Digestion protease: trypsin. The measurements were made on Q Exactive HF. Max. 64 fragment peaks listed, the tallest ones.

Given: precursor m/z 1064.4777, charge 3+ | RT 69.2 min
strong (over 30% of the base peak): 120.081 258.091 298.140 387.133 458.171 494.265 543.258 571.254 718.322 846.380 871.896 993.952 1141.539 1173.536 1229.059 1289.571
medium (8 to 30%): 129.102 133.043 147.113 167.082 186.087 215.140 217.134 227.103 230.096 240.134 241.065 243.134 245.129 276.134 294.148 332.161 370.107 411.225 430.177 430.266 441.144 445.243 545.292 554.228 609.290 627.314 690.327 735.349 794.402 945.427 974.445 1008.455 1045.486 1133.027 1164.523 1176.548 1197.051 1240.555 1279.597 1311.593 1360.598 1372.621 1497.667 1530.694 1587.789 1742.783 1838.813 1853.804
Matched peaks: 147.113 (y1 +K) | 294.148 (y2 +M(ox)) | 494.265 (y4 +SI) | 609.290 (y5 +N(deam)) | 974.445 (y8 +TTY) | 1240.555 (y10 +HE) | 258.091 (b2 +C(cam)P) | 387.133 (b3 +E) | 1838.813 (b17) | 129.102 (y1-H2O) | 430.266 (y4-CH4SO) | 545.292 (y5-CH4SO) | 1176.548 (y10-CH4SO) | 133.043 (a1) | 230.096 (a2) | 332.161 (int. PSF) | 445.243 (int. PSFL) | 120.081 (Imm-F)
Proposed sequence: C(cam)PESLFQPSFLGMESAGIHETTYN(deam)SIM(ox)K (prob. 90%)
Modified residues: carbamidomethylation on C1, deamidation on N24 and oxidation on M27
Formula: C139H211N33O47S3
Calculated mass: 3190.4297 Da
Mass error: -5.8 ppm
Backbone bonds with an ion: 9 of 27
Stretches of unproven order: C1-P2, S4-G17, H19-E20, T21-Y23, S25-I26